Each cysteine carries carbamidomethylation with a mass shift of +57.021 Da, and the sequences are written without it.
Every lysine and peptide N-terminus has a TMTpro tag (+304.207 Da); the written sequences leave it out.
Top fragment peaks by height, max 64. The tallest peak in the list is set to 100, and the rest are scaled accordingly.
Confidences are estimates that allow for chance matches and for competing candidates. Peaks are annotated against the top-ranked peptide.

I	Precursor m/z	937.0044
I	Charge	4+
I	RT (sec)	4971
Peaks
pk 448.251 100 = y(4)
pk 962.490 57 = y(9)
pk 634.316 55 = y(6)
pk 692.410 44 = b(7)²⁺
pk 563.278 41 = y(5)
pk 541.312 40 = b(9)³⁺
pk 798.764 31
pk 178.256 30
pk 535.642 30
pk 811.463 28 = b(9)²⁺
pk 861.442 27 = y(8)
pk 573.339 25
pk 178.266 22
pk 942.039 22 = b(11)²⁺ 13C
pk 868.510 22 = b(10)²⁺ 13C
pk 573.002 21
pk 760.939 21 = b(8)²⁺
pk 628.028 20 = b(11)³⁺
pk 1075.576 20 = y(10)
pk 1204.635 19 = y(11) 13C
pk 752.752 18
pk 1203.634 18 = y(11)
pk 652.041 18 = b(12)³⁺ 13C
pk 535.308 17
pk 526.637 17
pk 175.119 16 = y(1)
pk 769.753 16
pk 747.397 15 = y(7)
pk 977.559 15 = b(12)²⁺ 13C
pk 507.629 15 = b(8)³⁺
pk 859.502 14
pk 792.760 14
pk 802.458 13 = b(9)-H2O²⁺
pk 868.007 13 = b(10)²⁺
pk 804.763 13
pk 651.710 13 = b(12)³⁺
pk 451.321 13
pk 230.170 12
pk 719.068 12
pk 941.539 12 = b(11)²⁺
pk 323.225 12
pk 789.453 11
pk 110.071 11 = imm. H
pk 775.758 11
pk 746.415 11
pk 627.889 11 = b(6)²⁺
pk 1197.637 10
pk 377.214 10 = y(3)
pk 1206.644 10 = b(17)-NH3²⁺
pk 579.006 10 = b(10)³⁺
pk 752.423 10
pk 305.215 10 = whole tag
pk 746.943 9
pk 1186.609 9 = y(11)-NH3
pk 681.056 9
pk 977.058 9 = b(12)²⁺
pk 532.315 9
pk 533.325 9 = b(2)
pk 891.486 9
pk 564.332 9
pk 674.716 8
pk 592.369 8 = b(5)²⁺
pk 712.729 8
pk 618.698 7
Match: LDKFAAEHTIFASNTSSLQITNIAN[Deamidated]ATTR
Match probability: 99%
Modifications: deamidation on N25
Calculated mass: 3743.9979 Da
Cleavages seen: 19 of 28
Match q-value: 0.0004
Protein: Hydroxyacyl-coenzyme A dehydrogenase, mitochondrial (Hadh, Q61425)
Species: Mus musculus
Precursor neutral mass: 3743.988 Da

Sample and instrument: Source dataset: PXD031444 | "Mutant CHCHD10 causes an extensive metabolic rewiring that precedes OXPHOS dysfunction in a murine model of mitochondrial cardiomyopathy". Sample species: Mus musculus. The sample: material: heart. Digestion of the proteins employed trypsin. MS2 spectra: HCD, acquired on Orbitrap Fusion Lumos.